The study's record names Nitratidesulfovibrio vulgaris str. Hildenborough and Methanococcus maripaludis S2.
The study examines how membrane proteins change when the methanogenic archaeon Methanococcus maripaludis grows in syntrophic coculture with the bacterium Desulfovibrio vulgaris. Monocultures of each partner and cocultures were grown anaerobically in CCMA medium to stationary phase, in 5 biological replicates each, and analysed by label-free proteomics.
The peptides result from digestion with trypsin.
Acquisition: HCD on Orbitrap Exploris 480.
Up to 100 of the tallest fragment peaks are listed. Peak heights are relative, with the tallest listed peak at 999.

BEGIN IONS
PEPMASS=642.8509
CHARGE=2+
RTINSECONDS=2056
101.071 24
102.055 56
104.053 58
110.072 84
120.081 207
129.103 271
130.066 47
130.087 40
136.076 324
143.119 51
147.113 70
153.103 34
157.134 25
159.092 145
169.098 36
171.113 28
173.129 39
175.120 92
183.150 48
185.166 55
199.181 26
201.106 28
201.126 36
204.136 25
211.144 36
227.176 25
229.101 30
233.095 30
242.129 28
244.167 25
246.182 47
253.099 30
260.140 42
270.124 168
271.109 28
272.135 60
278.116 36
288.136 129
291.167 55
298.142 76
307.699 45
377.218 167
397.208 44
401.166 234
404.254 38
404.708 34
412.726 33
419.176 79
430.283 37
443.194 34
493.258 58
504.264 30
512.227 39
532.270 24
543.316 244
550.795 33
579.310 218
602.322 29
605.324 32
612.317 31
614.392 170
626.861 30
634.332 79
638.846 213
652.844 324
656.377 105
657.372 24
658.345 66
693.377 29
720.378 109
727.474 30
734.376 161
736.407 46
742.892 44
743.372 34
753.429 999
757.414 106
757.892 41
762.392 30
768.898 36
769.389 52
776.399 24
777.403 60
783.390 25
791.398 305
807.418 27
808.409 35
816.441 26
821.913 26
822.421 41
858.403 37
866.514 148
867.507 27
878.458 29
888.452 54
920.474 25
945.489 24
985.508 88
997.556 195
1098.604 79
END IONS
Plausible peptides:
* WTMLPPEAALR (90%)
Mods: none | Elemental formula: C59H93N15O15S | Calculated monoisotopic mass: 1283.6696 Da | Backbone bonds with an ion: 7 of 10 | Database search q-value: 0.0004 | Protein: Cytochrome c family protein (DVU_2483, Q728W9) | Protein positions: 95-105 | Order taken from the database: P6-E7, A8-L10
Explained peaks: {"175.120": "y1", "430.283": "y4", "656.377": "y6", "753.429": "y7", "377.218": "y7 2+", "866.514": "y8", "997.556": "y9", "1098.604": "y10", "288.136": "b2", "419.176": "b3", "736.407": "y7-NH3", "270.124": "b2-H2O", "401.166": "b3-H2O", "260.140": "a2", "634.332": "p-NH3 2+", "298.142": "int. PEA", "102.055": "Imm-E", "104.053": "Imm-M", "159.092": "Imm-W"}
Further peaks fit a co-eluting peptide: RDGRPLEYIGFYNPMVDPAEVK/4 at m/z 642.33, with y1 147.113, y2 246.182, b2 272.135, y5 543.316, y6 658.345, y7 757.414, y8 888.452, y9 985.508